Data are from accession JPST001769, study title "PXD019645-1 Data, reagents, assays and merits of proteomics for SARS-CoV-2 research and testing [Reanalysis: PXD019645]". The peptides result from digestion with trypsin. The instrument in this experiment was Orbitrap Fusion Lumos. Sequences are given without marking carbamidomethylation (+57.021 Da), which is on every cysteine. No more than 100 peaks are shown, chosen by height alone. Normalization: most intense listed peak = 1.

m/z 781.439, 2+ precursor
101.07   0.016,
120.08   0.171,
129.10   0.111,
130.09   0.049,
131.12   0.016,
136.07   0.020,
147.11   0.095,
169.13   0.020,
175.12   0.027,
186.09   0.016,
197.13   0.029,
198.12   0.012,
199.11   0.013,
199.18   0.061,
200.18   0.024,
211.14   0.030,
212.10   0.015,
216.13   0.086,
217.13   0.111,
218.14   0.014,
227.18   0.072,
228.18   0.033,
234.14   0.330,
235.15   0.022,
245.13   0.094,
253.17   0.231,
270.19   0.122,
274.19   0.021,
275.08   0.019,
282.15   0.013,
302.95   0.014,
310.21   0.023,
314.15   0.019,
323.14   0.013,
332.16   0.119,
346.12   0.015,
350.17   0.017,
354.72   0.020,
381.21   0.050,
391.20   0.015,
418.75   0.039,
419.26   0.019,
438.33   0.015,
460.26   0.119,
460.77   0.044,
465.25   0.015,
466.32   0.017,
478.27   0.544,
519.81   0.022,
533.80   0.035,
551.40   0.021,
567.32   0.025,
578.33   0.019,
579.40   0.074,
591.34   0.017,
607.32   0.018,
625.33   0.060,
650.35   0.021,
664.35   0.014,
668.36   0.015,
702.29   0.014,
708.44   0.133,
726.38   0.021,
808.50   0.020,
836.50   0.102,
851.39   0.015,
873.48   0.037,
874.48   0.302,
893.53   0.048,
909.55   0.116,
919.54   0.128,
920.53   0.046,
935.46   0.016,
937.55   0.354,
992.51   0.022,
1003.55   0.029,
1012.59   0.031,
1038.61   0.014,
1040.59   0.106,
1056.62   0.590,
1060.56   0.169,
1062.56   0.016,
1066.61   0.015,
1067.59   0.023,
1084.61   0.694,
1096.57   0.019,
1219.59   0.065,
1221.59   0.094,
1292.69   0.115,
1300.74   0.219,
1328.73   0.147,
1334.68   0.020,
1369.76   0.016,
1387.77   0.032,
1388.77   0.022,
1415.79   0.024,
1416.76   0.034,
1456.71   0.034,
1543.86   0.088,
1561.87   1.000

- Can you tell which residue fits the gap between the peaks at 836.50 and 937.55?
  Taking the difference yields 101.05, in agreement with threonine (T), residue mass 101.05.

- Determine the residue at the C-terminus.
  It is lysine (K).

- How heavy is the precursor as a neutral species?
  Taking the proton mass 1.00728 off the m/z and then multiplying by 2 gives 1560.863 Da.

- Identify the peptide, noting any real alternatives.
  1) IRPVIEQTFPFSK (99%)

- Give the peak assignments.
  - 101.07: imm. Q
- 120.08: imm. F
- 129.10: y1-H2O
- 130.09: y1-NH3
- 147.11: y1
- 169.13: int PV-CO
- 197.13: int PV
- 216.13: y2-H2O
- 217.13: int FP-CO
- 218.14: int FP-CO iso1
- 234.14: y2
- 235.15: y2 iso1
- 245.13: int FP
- 253.17: b2-NH3
- 270.19: b2
- 310.21: int PVI
- 314.15: int PFS-H2O
- 332.16: int PFS
- 354.72: b6^2
- 381.21: y3
- 418.75: b7^2
- 466.32: b4
- 478.27: y4
- 533.80: b9-H2O^2
- 579.40: b5
- 591.34: b10^2
- 607.32: y5-H2O
- 625.33: y5
- 668.36: int PVIEQT
- 708.44: b6
- 726.38: y6
- 808.50: a7
- 836.50: b7
- 909.55: a8
- 919.54: b8-H2O
- 920.53: b8-NH3
- 937.55: b8
- 1056.62: a9
- 1066.61: b9-H2O
- 1067.59: b9-NH3
- 1084.61: b9
- 1096.57: y9
- 1292.69: y11
- 1300.74: a11
- 1328.73: b11
- 1561.87: precursor